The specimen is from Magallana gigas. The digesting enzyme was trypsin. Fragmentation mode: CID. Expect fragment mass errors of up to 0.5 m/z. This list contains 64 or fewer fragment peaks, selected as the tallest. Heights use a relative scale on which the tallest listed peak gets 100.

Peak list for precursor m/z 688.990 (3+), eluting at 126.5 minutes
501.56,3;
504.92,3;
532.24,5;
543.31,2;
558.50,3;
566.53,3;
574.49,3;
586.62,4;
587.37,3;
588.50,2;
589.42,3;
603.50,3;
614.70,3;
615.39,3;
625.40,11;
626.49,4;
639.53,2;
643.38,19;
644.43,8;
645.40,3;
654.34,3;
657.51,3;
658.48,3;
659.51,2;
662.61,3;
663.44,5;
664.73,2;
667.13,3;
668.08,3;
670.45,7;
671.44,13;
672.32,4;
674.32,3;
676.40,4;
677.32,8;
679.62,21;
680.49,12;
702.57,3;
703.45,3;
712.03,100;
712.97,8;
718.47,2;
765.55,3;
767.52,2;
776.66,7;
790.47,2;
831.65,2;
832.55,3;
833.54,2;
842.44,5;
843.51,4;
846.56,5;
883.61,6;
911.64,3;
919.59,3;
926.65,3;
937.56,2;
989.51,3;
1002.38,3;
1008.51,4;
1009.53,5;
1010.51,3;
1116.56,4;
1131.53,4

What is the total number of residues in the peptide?
Number of residues: 16.

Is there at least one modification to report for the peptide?
Yes, the peptide carries carbamidomethylation on C10 and carbamidomethylation on C14.

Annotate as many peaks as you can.
y6 842.44; y7 +C[+57.0215] 1002.38; y8 +E 1131.53; y11 2+ +PPP 712.03; b5 643.38; b5-H2O 625.40; b5-H2O M+1 626.49; b5 M+1 644.43

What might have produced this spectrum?
#1 LWTLEPPPEC[+57.0215]YFQC[+57.0215]PK, 0.99

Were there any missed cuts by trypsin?
Missed sites: 0.

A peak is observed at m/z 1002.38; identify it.
For m/z 1002.38, the assignment is y7: the last 7 residues (CYFQCPK), charge 1+.

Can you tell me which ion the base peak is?
m/z 712.03 is assigned as y11 2+, that is, the last 11 residues (PPPECYFQCPK), charge 2+.